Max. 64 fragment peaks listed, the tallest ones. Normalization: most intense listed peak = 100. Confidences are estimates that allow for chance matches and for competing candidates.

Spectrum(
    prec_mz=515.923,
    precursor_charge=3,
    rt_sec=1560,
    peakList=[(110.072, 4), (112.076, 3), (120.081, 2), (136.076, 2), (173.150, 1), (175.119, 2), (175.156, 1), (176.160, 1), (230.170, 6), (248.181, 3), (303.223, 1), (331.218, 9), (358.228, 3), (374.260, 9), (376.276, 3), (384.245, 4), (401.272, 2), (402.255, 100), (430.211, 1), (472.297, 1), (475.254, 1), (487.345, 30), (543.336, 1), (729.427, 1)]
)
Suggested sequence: (+229.16)-NMFSSSGTSVSGR
Confidence: possible, 60%
Precursor neutral mass: 1544.747 Da
Marked peaks:
| m/z | ion |
|---|---|
| 175.119 | y(1) |
| 475.254 | b(2) |
| 120.081 | F immonium |
| 230.170 | intact tag |

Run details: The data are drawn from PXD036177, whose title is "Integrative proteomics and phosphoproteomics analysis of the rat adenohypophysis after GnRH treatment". The sample material stems from Rattus norvegicus. Experimental condition: material: adenohypophysis; multiplexed conditions: negative control and GnRH (gonadorelin) treated. Enzyme: trypsin. Note that the data were acquired on Q Exactive HF with HCD fragmentation.